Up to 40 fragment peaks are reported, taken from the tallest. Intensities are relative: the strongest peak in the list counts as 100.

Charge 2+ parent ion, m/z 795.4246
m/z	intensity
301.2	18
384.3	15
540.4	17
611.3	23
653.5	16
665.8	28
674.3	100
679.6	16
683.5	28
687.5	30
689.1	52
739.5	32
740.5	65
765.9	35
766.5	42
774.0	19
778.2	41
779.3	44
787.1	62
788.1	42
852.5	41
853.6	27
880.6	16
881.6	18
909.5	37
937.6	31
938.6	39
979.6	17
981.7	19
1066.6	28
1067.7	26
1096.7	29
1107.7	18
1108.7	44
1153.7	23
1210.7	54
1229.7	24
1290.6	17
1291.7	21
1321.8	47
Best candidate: [+57.0215]-VIGGVGLGTSLEESSK
Match confidence: 0.30
Lower-ranked matches: another sequence or form [0.70]
Peak labels:
384.3	b4
540.4	b6
653.5	b7
779.3	y7
880.6	y8 or b10-H2O
937.6	y9
1107.7	y11

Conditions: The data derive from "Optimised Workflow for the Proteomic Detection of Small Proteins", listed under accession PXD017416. In terms of species, the sample is from Bacillus subtilis subsp. subtilis str. 168. It compares small protein enrichment on small-pore solid phase material, alternative proteases to trypsin (Lys-C, Arg-C, chymotrypsin) and a proteogenomic search database, and applies the protocol to cells grown under 14 conditions. Sample details: strain: 168 trp+; material: cells; extract: trypsin digest; method: LTQ Orbitrap Elite, CID. Proteolytic enzyme: trypsin. Ion dissociation was performed by CID. Fragments were measured at unit resolution, so match them within 0.5 m/z.